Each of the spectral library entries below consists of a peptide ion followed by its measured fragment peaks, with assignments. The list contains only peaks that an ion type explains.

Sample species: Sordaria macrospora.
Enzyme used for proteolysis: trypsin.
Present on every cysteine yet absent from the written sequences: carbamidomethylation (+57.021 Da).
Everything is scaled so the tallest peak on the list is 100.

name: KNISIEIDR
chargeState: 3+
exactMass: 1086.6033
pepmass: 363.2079
x: [86.0967, 403.2280, 532.2727, 175.1188, 102.0552, 290.1454, 443.2612, 514.2598, 425.2502, 84.0812, 84.0447, 556.3418, 356.2275, 273.1187, 538.3312, 158.0927, 426.2362, 528.3499, 645.3535, 339.2003, 228.1342, 338.2173, 415.2651, 173.1284, 226.1178, 297.1556, 243.1429, 539.3241, 112.0872, 101.1074, 200.1380, 201.1225, 315.1672]
int: [100, 62, 55, 54, 34, 30, 29, 29, 28, 24, 15, 13, 11, 9, 7, 5, 4, 4, 4, 4, 4, 4, 3, 3, 3, 3, 3, 2, 2, 2, 2, 2, 1]
ion: ["immonium L/I", "y3", "y4", "y1", "immonium E", "y2", "b4", "y4-H2O", "b4-H2O", "immonium K-NH3", "immonium E-H2O", "b5", "b3", "y2-NH3", "b5-H2O", "y1-NH3", "b4-NH3", "a5", "y5", "b3-NH3", "NI internal", "b3-H2O", "a4", "IS-CO internal", "b2-NH3", "NIS-H2O internal", "b2", "b5-NH3", "immonium R-NH3", "a1", "NI-CO internal", "IS internal", "NIS internal"]
Probability correct: 99%

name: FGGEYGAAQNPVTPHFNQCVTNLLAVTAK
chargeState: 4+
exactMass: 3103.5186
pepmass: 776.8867
x: [2110.1028, 930.5640, 1812.9374, 602.3865, 489.3023, 829.5132, 682.2814, 995.4194, 319.1974, 753.3193, 715.4709, 881.3785, 2092.0913, 418.2654, 1913.9921, 391.1611, 978.3971, 1431.7611, 1029.6195, 1795.9152, 664.2740, 735.3074, 262.1190, 1508.6912, 554.2248, 363.1656, 526.2281, 218.1494, 654.2869, 1189.6675, 235.1193, 244.0919, 243.1087, 725.3290, 611.2430, 624.2872, 216.0976, 407.1549, 298.1767, 314.1452, 1578.8347, 292.1290, 863.3689, 226.0821]
int: [100, 71, 60, 50, 35, 34, 33, 32, 28, 23, 21, 21, 20, 19, 19, 16, 15, 13, 13, 12, 11, 11, 11, 10, 10, 10, 9, 8, 8, 8, 7, 7, 7, 7, 6, 6, 6, 6, 6, 6, 6, 5, 5, 5]
ion: ["y19", "y9", "y16", "y6", "y5", "y8", "b7", "b10", "y3", "b8", "y7", "b9", "y19-H2O", "y4", "y17", "b4", "b10-NH3", "y13", "y10", "y16-NH3", "b7-H2O", "b8-H2O", "b3", "b15-H2O", "b5", "a4", "a5", "y2", "a7", "y11", "PH internal", "GGE internal", "QN internal", "a8", "b6", "PHFNQ internal", "TN internal", "GGEY internal", "PVT internal", "AQN internal", "y14", "YGA internal", "b9-H2O", "GGE-H2O internal"]
Probability correct: 99%

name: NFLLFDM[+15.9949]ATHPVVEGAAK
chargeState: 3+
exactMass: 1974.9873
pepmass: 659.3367
x: [234.1235, 770.4399, 375.2020, 262.1186, 744.8619, 907.4962, 801.4020, 712.8611, 346.2074, 1008.5468, 671.3259, 769.4023, 857.9414, 1079.5763, 613.8135, 218.1499, 233.1644, 475.2505, 358.1758, 574.3171, 357.1906, 825.9391, 199.1810, 261.1593, 639.3273, 227.1750, 581.8112, 376.1862, 792.3890, 410.1375, 673.3801, 245.0916, 454.2512, 1162.6189, 263.0700, 1341.6329, 200.1399]
int: [100, 98, 69, 50, 43, 32, 29, 23, 21, 21, 19, 18, 15, 15, 14, 13, 13, 12, 11, 11, 11, 9, 9, 9, 9, 8, 7, 7, 6, 6, 6, 5, 3, 3, 3, 3, 2]
ion: ["a2", "y8", "b3", "b2", "y14²⁺", "y9", "y15²⁺", "y14-CH4SO²⁺", "y4", "y10", "y13²⁺", "y15-CH4SO²⁺", "y16²⁺", "y11", "y12²⁺", "y2", "FL-CO internal", "y5", "b3-NH3", "y6", "b3-H2O", "y16-CH4SO²⁺", "LL-CO internal", "FL internal", "y13-CH4SO²⁺", "LL internal", "y12-CH4SO²⁺", "LFD internal", "y15-H2O²⁺", "FDM[+15.9949] internal", "y7", "b2-NH3", "y9²⁺", "y12-CH4SO", "DM[+15.9949] internal", "y13", "y2-H2O"]
Probability correct: 99%

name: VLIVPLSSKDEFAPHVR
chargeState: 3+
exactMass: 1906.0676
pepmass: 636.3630
x: [1482.7686, 213.1593, 185.1647, 326.2432, 970.4756, 508.2996, 1272.6289, 791.4210, 1464.7539, 183.1492, 855.4482, 1185.6041, 579.3384, 726.4033, 1098.5630, 211.1442, 847.9600, 693.3661, 298.1754, 175.1191, 227.1752, 513.2999, 1385.7062, 549.7887, 397.3159, 199.1807, 274.1870, 425.3120, 782.4124, 303.1677, 197.1278]
int: [100, 41, 31, 20, 19, 18, 16, 13, 10, 9, 9, 9, 7, 7, 7, 6, 5, 4, 4, 4, 3, 3, 3, 2, 2, 2, 2, 1, 1, 1, 1]
ion: ["y13", "b2", "a2", "b3", "y8", "y4", "y11", "y14²⁺", "y13-H2O", "PL-CO internal", "y7", "y10", "y5", "y6", "y9", "PL internal", "y15²⁺", "y12²⁺", "PLS internal", "y1", "LI internal", "PLSSK internal", "y12", "y9²⁺", "a4", "LI-CO internal", "y2", "b4", "y14-H2O²⁺", "SSK internal", "VP internal"]
Probability correct: 99%

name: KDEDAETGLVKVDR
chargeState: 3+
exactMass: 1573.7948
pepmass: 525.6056
x: [517.3085, 616.3779, 887.5302, 786.4808, 389.2140, 175.1190, 846.3477, 1446.7036, 959.4307, 1016.5717, 729.4622, 360.1035, 1331.6753, 245.0762, 688.2783, 290.1451, 431.1400, 1202.6289, 828.3297, 244.1291, 217.0808, 1574.7938, 544.3089, 829.3195, 226.1190, 316.1122, 201.0872, 559.2349, 601.8234, 308.6931, 488.1975, 227.1017, 365.2350, 500.2784, 259.1585, 1087.6012, 298.1018, 228.1696, 519.9287, 355.1575, 542.2061, 393.7480, 714.8439, 941.4121, 541.2221, 272.1595, 386.1598, 187.0708, 273.1175]
int: [100, 80, 67, 57, 48, 44, 38, 32, 27, 22, 21, 21, 14, 14, 14, 11, 9, 9, 9, 9, 8, 8, 8, 7, 7, 7, 6, 6, 6, 6, 5, 5, 5, 5, 4, 4, 4, 3, 3, 3, 3, 3, 3, 2, 2, 2, 2, 2, 2]
ion: ["y4", "y5", "y8", "y7", "y3", "y1", "b8", "y13", "b9", "y9", "y6", "DED internal", "y12", "DE internal", "b6", "y2", "DEDA internal", "y11", "b8-H2O", "b2", "DE-CO internal", "prec", "y10²⁺", "b8-NH3", "b2-H2O", "EDA internal", "AE internal", "b5", "y11²⁺", "y5²⁺", "b4", "b2-NH3", "y6²⁺", "y4-NH3", "y4²⁺", "y10", "EDA-H2O internal", "VK internal", "prec-NH3³⁺", "b3-H2O", "b5-NH3", "y7²⁺", "y13-H2O²⁺", "b9-H2O", "b5-H2O", "TGL internal", "b7-H2O²⁺", "DA internal", "y2-NH3"]
Probability correct: 99%

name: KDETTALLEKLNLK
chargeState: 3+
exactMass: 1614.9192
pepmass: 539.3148
x: [744.4611, 129.1022, 857.5442, 759.3861, 646.3051, 615.4194, 487.3233, 147.1129, 970.6245, 374.2386, 130.0863, 1041.6664, 726.4504, 742.3646, 628.2942, 872.4720, 741.3833, 629.2752, 245.0767, 557.2539, 228.1343, 1001.5056, 260.1978, 575.2643, 731.3928, 1142.7068, 217.0819, 429.2726, 226.1175, 357.2128, 727.4376, 341.2188, 371.2289, 346.1229, 469.3136, 227.1027, 363.7279, 328.1119, 484.3112, 840.5079, 839.5247, 686.8974]
int: [100, 94, 85, 65, 63, 49, 42, 29, 28, 23, 23, 19, 18, 15, 15, 13, 12, 12, 12, 11, 11, 11, 10, 9, 9, 8, 7, 7, 7, 6, 6, 6, 5, 5, 5, 5, 5, 5, 5, 4, 4, 4]
ion: ["y6", "y1-H2O", "y7", "b7", "b6", "y5", "y4", "y1", "y8", "y3", "y1-NH3", "y9", "y6-H2O", "b7-NH3", "b6-H2O", "b8", "b7-H2O", "b6-NH3", "DE internal", "b5-H2O", "LN internal", "b9", "y2", "b5", "a7", "y10", "DE-CO internal", "y7²⁺", "b2-H2O", "y3-NH3", "y6-NH3", "LNL internal", "LEK internal", "DET internal", "y4-H2O", "b2-NH3", "y6-H2O²⁺", "DET-H2O internal", "LLEK internal", "y7-NH3", "y7-H2O", "y12²⁺"]
Probability correct: 99%